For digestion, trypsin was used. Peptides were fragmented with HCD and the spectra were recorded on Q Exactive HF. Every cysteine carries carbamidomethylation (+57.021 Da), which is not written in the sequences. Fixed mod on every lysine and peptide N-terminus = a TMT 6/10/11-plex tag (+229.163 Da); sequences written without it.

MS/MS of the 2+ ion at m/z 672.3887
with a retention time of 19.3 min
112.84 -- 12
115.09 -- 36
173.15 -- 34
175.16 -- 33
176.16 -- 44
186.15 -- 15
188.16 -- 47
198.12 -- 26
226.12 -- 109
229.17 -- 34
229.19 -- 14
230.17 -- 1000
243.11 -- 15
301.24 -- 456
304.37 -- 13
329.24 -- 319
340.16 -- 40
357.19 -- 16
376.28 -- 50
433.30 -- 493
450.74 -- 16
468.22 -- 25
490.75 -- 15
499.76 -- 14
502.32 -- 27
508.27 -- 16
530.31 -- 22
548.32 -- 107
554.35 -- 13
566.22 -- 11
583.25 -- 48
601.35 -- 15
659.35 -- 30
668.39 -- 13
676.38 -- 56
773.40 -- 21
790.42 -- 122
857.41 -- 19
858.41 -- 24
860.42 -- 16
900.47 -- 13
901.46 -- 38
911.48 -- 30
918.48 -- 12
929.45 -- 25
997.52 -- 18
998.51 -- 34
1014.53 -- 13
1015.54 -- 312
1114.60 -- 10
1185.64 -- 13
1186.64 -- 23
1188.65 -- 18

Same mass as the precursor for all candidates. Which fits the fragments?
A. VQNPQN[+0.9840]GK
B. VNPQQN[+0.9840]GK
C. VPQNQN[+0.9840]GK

The answer is VPQNQN[+0.9840]GK, option C. The counts of b and y ions that match are 9 for A, 9 for B and 12 for C.

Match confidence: secure, 99%
Annotation:
- intact tag, 230.17
- y2, 433.30
- a1, 301.24
- b1, 329.24
- y7, 1015.54
- y5, 790.42
- PQ internal, 226.12
- y3, 548.32
- y4, 676.38
- y1, 376.28
- PQNQN[+0.9840] internal, 583.25
- PQN internal, 340.16
- y6-NH3, 901.46
- y7-NH3, 998.51
- y4-NH3, 659.35
- b6, 911.48
- PQ-CO internal, 198.12
- PQNQ internal, 468.22
- y3-H2O, 530.31
- y5-NH3, 773.40
- y7++, 508.27
- QN internal, 243.11
- y7-NH3++, 499.76
- b4, 668.39
- b3, 554.35
- y6, 918.48